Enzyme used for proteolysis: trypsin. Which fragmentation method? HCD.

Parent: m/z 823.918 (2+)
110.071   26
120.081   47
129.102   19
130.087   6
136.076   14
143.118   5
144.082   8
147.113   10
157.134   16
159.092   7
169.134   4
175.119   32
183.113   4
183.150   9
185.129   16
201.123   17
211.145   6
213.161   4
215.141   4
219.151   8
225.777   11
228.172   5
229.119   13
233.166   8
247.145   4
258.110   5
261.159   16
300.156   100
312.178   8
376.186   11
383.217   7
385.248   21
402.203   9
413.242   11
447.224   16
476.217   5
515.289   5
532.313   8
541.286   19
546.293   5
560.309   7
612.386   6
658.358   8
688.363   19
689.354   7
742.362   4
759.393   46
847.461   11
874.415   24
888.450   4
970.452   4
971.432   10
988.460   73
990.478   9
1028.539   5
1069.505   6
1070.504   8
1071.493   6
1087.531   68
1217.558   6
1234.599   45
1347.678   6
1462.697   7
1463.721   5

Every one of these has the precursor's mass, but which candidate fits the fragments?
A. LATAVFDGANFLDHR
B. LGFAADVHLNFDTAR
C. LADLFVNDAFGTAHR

Answer: C
b and y ion matches: 4 for A, 1 for B and 16 for C.

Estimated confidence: 99%
Fragment annotation: y1 175.119; y2 312.178; y3 383.217; y5 541.286; y7 759.393; y8 874.415; y9 988.460; y10 1087.531; y11 1234.599; y12 1347.678; y13 1462.697; b2 185.129; b3 300.156; b4 413.242; b5 560.309; b8 888.450; y7-NH3 742.362; y9-H2O 970.452; y9-NH3 971.432; y10-NH3 1070.504; a2 157.134; a4 385.248; a5 532.313; int(DL-CO) 201.123; int(FV-CO) 219.151; int(DL) 229.119; int(LF-CO) 233.166; int(FV) 247.145; int(LF) 261.159; int(DLF) 376.186; int(ADLF) 447.224; int(FVND) 476.217; imm. H 110.071; imm. F 120.081